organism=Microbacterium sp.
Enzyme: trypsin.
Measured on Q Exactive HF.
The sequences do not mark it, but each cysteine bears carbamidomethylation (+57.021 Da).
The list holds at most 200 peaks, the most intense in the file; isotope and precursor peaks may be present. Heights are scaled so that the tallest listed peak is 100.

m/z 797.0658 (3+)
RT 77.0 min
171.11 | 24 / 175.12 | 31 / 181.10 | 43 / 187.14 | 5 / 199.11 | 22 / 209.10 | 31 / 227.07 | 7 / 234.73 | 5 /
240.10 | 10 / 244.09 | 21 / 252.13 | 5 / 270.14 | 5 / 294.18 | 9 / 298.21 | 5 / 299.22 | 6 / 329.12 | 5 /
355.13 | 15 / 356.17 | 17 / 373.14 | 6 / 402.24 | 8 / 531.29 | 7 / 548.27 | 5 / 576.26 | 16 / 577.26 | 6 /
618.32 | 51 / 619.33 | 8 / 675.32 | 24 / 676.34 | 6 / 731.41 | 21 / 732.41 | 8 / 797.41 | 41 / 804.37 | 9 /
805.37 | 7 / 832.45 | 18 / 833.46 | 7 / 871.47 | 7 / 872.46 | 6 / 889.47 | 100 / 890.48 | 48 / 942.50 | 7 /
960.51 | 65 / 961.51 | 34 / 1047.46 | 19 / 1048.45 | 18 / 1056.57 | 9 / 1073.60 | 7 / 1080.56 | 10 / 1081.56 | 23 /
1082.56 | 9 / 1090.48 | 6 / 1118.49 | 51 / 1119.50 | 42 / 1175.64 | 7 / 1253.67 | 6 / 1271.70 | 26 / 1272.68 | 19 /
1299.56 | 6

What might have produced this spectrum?
AHFGYVEQDAPTLAGTLSENLR
Chance of being right: 0.99
Also possible: none

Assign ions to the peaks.
175.12  y1
402.24  y3
531.29  y4
618.32  y5
731.41  y6
832.45  y7
889.47  y8
960.51  y9
1073.60  y10
1271.70  y12
209.10  b2
356.17  b3
576.26  b5
675.32  b6
804.37  b7
1047.46  b9
1118.49  b10
871.47  y8-H2O
942.50  y9-H2O
1056.57  y10-NH3
1253.67  y12-H2O
1299.56  b12-NH3
171.11  int. PT-CO
181.10  int. PT-H2O
199.11  int. PT
244.09  int. QD
252.13  int. APT-H2O
270.14  int. APT
577.26  b5 isotope
619.33  y5 isotope
732.41  y6 isotope
833.46  y7 isotope
890.48  y8 isotope
961.51  y9 isotope
1119.50  b10 isotope

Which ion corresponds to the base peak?
At m/z 889.47: y8, corresponding to the last 8 residues (GTLSENLR), charge 1+.